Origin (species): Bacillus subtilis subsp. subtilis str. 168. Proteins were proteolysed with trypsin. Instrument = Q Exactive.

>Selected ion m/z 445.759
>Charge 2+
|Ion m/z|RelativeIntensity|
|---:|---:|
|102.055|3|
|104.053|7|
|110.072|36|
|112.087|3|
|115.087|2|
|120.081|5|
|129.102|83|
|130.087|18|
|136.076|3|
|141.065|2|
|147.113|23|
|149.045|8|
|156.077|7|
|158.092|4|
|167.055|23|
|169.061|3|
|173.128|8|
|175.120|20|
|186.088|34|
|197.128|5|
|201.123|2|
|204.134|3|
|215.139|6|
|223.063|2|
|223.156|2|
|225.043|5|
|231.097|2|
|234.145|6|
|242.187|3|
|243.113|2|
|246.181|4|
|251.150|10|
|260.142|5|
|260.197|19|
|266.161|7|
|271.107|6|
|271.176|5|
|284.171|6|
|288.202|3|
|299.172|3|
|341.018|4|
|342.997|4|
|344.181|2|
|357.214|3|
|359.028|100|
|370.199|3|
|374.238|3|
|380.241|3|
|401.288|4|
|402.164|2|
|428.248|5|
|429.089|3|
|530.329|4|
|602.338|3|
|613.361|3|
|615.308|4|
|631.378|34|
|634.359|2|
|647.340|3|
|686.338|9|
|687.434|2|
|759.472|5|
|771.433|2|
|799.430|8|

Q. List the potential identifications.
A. MKTELIR
Assignment confidence: high, 99%

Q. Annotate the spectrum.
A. immonium E (102.055) | immonium M (104.053) | immonium R-NH3 (112.087) | y1-NH3 (158.092) | y1 (175.120) | b2-NH3 (243.113) | b2 (260.142) | y2-NH3 (271.176) | y2 (288.202) | y6 2+ (380.241) | y3 (401.288) | y4 (530.329) | y5-H2O (613.361) | y5 (631.378) | y6 (759.472)